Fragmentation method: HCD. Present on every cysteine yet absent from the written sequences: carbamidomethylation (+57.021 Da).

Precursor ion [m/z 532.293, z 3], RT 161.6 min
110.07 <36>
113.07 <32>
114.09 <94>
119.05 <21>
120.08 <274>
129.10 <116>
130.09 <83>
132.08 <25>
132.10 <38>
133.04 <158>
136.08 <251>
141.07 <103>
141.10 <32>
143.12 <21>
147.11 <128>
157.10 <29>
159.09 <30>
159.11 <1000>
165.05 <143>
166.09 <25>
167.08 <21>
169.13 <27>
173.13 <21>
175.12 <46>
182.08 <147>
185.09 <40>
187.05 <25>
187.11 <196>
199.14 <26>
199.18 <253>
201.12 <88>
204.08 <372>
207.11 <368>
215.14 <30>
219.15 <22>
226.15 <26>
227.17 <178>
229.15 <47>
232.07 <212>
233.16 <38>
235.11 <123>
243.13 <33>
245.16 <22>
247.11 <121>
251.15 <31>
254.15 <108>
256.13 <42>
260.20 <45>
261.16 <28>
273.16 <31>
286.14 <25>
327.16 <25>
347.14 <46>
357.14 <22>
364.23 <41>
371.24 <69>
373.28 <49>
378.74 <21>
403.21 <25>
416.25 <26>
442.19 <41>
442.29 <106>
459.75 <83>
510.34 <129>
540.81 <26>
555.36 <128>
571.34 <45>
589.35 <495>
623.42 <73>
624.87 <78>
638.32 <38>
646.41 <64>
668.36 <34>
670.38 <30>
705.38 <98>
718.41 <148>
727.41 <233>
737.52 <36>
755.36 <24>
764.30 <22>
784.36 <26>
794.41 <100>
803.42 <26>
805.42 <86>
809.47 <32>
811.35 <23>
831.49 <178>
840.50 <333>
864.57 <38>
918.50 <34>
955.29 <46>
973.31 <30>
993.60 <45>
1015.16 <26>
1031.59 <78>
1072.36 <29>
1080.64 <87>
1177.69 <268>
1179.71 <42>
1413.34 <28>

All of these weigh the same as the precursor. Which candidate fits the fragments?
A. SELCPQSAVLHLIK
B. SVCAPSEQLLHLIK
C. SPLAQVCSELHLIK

Chosen: B (SVCAPSEQLLHLIK). The b and y ion matches total 5 for A, 13 for B and 6 for C.

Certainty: 99%
Matched peaks:
159.11: a2
589.35: y10++
1177.69: y10
187.11: b2
133.04: imm. C(cam)
510.34: y4
147.11: y1
129.10: y1-H2O
1080.64: y9
130.09: y1-NH3
624.87: y11++
623.42: y5
373.28: y3
347.14: b3
260.20: y2
993.60: y8
256.13: internal APS
364.23: internal LLH
442.19: internal PSEQ
864.57: y7
110.07: imm. H
668.36: internal PSEQLL